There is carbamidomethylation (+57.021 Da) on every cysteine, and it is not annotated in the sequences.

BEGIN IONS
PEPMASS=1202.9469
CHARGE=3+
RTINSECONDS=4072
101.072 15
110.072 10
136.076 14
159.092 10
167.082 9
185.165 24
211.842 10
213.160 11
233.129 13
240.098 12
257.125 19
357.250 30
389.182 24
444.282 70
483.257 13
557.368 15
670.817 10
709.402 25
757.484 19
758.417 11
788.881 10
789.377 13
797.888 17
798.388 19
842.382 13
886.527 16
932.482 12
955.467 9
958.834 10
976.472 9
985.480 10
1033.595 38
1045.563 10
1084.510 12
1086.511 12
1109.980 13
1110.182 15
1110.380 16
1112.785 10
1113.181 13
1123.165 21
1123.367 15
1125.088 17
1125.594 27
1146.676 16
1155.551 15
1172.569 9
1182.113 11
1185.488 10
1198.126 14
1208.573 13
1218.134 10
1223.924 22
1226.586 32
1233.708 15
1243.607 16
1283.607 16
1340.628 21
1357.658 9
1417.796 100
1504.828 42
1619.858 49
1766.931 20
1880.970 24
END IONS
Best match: APCKQM[Oxidation]KLEAAGGPSALNFDSPSSLFESLISPIK, probability 90%
Modified residues: oxidation on M6 | Theoretical neutral mass: 3605.8110 Da | Precursor mass error: +2.2 ppm | Backbone bonds with an ion: 15 of 33 | Source protein: Ribosomal oxygenase 2 (RIOX2, Q8IUF8) | Residues: 17-50 | Measured neutral mass: 3605.819 Da
Identified fragments: 101.072 imm(Q); 257.125 int. AAGG; 357.250 y3; 444.282 y4; 483.257 int. PSALN; 557.368 y5; 709.402 y13++; 757.484 y7; 789.377 int. PCKQM[Oxidation]K; 798.388 b16-H2O++; 886.527 y8; 932.482 y17-NH3++; 985.480 b19-H2O++; 1033.595 y9; 1086.511 b21-H2O++; 1125.088 y21++; 1125.594 y21++ isotope; 1146.676 y10; 1182.113 y23++; 1233.708 y11; 1417.796 y13; 1504.828 y14; 1619.858 y15; 1766.931 y16; 1880.970 y17

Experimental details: Organism of origin: Homo sapiens. Conditions of this sample: strain: U2OS; material: cells; method: Q Exactive HF; fraction: F6. The fragmentation method was HCD.